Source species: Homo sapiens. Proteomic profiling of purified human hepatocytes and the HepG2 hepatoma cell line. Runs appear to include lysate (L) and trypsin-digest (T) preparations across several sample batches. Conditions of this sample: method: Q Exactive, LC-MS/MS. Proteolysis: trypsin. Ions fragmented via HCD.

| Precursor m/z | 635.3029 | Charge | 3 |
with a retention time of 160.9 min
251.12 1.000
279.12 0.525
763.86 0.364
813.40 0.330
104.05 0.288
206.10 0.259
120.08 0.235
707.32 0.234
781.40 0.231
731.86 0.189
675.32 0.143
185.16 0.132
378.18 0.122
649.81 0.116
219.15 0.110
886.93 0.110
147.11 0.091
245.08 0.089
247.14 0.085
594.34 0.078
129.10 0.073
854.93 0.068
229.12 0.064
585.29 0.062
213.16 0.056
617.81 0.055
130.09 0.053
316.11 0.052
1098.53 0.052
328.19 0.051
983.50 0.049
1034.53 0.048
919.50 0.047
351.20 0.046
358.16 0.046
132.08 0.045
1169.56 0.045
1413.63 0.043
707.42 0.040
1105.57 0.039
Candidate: MFVLDEADEM(ox)LSRGFK
Probability correct: 99%
Competing matches: -
Elemental formula: C83H130N20O27S2; Calculated mass: 1902.8856 Da; Precursor error: +0.7 ppm; Bonds covered: 12 of 15; Residues whose order the peaks leave open: E9-M10, S12-R13, G14-F15
Fragment ions: 104.05 = Imm-M, 120.08 = Imm-F, 129.10 = y1-H2O, 130.09 = y1-NH3, 147.11 = y1, 185.16 = internal VL-CO, 213.16 = internal VL, 219.15 = internal FV-CO, 229.12 = internal LD, 245.08 = internal DE, 247.14 = internal FV, 251.12 = a2, 279.12 = b2, 316.11 = internal DEA, 328.19 = internal VLD, 351.20 = y3, 358.16 = internal LDE, 378.18 = b3, 585.29 = y10^2+, 594.34 = y5, 617.81 = y11-CH4SO^2+, 649.81 = y11^2+, 675.32 = y12-CH4SO^2+, 707.32 = y12^2+, 707.42 = y6, 731.86 = y13-CH4SO^2+, 763.86 = y13^2+, 781.40 = y14-CH4SO^2+, 813.40 = y14^2+, 854.93 = y15-CH4SO^2+, 886.93 = y15^2+, 919.50 = y8-CH4SO, 983.50 = y8, 1034.53 = y9-CH4SO, 1098.53 = y9, 1105.57 = y10-CH4SO, 1169.56 = y10, 1413.63 = y12